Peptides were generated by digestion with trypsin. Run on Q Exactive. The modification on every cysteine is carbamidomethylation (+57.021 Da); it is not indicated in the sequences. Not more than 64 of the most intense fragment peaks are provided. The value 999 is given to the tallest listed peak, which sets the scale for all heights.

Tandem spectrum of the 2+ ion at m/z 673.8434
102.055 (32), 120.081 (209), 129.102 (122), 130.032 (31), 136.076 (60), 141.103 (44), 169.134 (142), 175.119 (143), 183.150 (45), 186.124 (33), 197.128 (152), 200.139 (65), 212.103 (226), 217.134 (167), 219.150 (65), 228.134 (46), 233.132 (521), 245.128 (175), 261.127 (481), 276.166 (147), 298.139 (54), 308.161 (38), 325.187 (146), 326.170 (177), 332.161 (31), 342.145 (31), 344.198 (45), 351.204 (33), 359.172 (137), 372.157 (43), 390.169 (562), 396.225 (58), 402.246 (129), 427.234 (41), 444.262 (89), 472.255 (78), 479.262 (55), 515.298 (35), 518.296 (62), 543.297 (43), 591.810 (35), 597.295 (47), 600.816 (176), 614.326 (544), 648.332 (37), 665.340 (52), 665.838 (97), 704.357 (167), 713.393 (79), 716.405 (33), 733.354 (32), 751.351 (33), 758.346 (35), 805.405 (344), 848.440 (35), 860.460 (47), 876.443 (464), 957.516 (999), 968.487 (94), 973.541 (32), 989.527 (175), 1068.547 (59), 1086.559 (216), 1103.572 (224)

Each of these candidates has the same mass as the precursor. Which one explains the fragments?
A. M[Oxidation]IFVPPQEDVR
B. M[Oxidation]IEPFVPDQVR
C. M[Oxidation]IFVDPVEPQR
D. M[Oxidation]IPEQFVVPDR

Option B, M[Oxidation]IEPFVPDQVR.

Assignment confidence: 99%
Annotation: y_8 = 957.516 | b_3 = 390.169 | y_5 = 614.326 | a_2 = 233.132 | b_2 = 261.127 | y_9 = 1086.559 | imm. F = 120.081 | b_3-64 = 326.170 | internal PF = 245.128 | internal PF-28 = 217.134 | b_2-64 = 197.128 | y_1 = 175.119 | y_3 = 402.246 | y_6 = 713.393 | internal QV-28 = 200.139 | y_9-18 = 1068.547 | y_8^2 = 479.262 | y_7 = 860.460 | y_5-17 = 597.295 | internal QV = 228.134 | internal PFV = 344.198 | b_3-18 = 372.157 | y_10-17^2 = 591.810 | imm. E = 102.055 | b_6 = 733.354